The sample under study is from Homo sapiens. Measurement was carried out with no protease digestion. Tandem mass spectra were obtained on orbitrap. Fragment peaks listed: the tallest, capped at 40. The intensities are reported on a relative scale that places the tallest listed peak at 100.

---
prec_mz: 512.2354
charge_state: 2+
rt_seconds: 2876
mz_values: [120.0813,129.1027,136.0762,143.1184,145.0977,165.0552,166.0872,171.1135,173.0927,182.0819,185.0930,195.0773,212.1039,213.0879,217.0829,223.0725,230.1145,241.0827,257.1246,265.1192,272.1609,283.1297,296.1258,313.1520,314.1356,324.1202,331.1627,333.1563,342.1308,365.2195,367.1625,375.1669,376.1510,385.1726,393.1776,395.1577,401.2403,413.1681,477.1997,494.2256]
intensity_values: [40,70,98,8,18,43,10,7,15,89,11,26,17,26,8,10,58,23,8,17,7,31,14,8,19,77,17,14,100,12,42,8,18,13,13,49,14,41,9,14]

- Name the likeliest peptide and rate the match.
  (pyro)-QETAVTQTY, firm

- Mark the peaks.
    182.08 y1
  283.13 y2
  241.08 b2
  342.13 b3
  413.17 b4
  265.12 y2-H2O
  393.18 y3-H2O
  223.07 b2-H2O
  324.12 b3-H2O
  395.16 b4-H2O
  494.23 b5-H2O
  213.09 a2
  314.14 a3
  385.17 a4
  143.12 AV-CO internal
  145.10 TA-CO internal
  171.11 AV internal
  173.09 TA internal
  212.10 TQ-H2O internal
  230.11 TQ internal
  272.16 TAV internal
  313.15 TQT-H2O internal
  331.16 TQT internal
  136.08 immonium Y